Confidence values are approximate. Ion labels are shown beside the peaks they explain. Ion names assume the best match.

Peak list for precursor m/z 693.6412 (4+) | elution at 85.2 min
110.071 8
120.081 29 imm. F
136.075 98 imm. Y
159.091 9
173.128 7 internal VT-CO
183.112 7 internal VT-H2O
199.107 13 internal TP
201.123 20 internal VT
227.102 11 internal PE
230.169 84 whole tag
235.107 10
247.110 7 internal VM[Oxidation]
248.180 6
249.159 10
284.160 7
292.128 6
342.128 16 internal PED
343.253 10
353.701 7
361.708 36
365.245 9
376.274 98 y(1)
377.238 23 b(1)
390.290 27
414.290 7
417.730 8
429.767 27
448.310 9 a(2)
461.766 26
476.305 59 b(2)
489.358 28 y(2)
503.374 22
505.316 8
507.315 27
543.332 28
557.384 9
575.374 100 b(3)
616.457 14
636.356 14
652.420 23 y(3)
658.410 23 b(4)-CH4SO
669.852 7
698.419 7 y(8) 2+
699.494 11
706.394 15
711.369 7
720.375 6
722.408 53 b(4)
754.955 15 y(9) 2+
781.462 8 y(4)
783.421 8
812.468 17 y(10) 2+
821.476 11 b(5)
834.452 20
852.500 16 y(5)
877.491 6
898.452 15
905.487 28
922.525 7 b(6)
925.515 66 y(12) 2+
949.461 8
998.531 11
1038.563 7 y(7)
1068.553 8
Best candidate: [TMT6plex]-FVVM[Oxidation]VTPEDLK[TMT6plex]AN[Deamidated]AEYIK[TMT6plex]
How sure: 98%
Mods: a TMT 6/10/11-plex tag on the N-terminus, oxidation on M4, a TMT 6/10/11-plex tag on K11, deamidation on N13 and a TMT 6/10/11-plex tag on K18
Chemical formula: C119[13C]12H210N23[15N]3O36S
Share of listed intensity explained: 64%
Backbone bonds with an ion: 15 of 17
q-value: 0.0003

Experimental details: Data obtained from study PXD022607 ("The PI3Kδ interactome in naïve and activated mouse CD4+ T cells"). The sample was taken from Mus musculus. Recorded for this sample: material: CD4+ T cell blasts; extract: streptavidin affinity purification; mixed: p110δ-AviTag vs control pull-down, unstimulated vs TCR-stimulated. Digestion enzyme: trypsin. Instrument: Q Exactive Plus (fragmentation by HCD).